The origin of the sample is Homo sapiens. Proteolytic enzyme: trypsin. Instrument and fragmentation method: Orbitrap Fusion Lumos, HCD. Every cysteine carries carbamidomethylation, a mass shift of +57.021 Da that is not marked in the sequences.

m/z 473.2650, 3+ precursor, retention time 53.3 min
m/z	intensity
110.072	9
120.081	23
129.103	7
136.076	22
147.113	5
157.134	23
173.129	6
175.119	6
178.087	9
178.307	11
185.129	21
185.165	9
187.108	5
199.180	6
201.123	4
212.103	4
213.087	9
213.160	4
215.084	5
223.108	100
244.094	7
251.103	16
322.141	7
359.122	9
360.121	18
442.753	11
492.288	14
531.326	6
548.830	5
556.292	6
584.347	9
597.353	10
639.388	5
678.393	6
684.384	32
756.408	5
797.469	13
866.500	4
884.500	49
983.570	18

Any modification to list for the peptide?
No, none.

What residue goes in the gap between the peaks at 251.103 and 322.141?
The residue matching the gap of 71.038 is alanine (A), residue mass 71.037.

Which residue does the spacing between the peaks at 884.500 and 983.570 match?
They sit 99.070 apart, and that matches valine (V) (residue mass 99.068).

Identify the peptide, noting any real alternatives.
SYALVSLSFFRK
Match confidence: secure
Other candidates: none close

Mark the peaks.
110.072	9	?
120.081	23	immonium F
129.103	7	y(1)-18
136.076	22	immonium Y
147.113	5	y(1)
157.134	23	int(AL-28)
173.129	6	int(SL-28)
175.119	6	?
178.087	9	?
178.307	11	?
185.129	21	int(AL)
185.165	9	int(LV-28)
187.108	5	int(VS)
199.180	6	?
201.123	4	int(SL)
212.103	4	?
213.087	9	?
213.160	4	int(LV)
215.084	5	?
223.108	100	a(2)
244.094	7	?
251.103	16	b(2)
322.141	7	b(3)
359.122	9	?
360.121	18	?
442.753	11	y(7)^2+
492.288	14	y(8)^2+
531.326	6	?
548.830	5	y(9)^2+
556.292	6	?
584.347	9	y(10)^2+
597.353	10	y(4)
639.388	5	?
678.393	6	?
684.384	32	y(5)
756.408	5	?
797.469	13	y(6)
866.500	4	?
884.500	49	y(7)
983.570	18	y(8)

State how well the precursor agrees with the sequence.
Calculated m/z: 473.2661; error: -2.4 ppm.